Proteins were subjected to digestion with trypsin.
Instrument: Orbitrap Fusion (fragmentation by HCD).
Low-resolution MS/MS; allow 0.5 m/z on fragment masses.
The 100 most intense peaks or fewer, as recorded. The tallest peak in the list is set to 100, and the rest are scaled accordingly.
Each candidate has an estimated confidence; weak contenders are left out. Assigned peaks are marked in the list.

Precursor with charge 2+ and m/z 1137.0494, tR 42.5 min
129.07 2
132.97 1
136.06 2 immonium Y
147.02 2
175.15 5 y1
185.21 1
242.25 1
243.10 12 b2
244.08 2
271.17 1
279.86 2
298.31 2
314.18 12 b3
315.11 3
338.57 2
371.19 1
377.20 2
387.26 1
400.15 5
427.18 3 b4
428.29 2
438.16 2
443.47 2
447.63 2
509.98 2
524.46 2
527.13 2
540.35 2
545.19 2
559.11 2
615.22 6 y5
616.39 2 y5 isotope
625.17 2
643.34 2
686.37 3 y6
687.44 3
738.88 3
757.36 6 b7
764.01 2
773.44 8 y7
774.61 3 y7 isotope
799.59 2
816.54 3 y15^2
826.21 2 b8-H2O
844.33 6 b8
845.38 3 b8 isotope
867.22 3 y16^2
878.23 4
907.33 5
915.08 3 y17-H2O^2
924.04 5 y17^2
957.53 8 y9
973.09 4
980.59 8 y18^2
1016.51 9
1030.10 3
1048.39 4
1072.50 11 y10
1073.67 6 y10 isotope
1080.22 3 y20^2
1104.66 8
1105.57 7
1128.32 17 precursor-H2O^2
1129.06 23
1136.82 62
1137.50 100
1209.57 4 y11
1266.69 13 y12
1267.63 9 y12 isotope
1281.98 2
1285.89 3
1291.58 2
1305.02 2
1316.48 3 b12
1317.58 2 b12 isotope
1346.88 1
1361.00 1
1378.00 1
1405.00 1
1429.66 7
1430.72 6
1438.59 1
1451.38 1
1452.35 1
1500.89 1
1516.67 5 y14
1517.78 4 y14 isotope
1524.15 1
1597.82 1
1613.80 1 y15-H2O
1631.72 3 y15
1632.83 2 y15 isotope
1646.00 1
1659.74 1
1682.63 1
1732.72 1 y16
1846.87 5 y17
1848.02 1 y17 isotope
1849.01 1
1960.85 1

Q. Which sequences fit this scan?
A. NQALNTDSYGHDLASAQALQR (99%)

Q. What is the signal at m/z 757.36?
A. m/z 757.36 is identified as b7, representing the first 7 residues (NQALNTD), charge 1+.